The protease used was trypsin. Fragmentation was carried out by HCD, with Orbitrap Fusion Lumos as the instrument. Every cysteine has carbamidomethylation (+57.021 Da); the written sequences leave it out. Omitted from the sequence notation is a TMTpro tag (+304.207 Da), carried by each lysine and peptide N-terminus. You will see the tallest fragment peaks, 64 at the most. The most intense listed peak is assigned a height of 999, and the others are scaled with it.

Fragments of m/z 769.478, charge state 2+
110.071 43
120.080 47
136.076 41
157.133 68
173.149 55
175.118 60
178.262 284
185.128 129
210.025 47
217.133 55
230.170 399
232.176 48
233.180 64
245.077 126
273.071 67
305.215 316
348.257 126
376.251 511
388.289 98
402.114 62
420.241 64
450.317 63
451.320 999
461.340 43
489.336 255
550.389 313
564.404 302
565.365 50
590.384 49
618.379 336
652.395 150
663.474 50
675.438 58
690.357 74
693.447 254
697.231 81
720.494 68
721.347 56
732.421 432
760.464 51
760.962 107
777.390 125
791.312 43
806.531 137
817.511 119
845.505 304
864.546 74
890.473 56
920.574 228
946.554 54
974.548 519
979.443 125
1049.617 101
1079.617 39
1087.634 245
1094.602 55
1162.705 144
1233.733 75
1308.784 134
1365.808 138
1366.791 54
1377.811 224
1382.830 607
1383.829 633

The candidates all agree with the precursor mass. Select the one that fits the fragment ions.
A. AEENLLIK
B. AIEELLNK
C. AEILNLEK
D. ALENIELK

ALENIELK, candidate D. Tally of matched b and y ions: 6 for A, 9 for B, 8 for C and 14 for D.

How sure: 0.99
Peaks accounted for:
305.215 intact tag
348.257 a1+
376.251 b1+
451.320 y1+
461.340 a2+
489.336 b2+
564.404 y2+
590.384 a3+
618.379 b3+
675.438 y3-H2O+
693.447 y3+
732.421 b4+
760.464 p-H2O++
760.962 p-NH3++
806.531 y4+
817.511 a5+
845.505 b5+
920.574 y5+
946.554 a6+
974.548 b6+
1049.617 y6+
1087.634 b7+
1162.705 y7+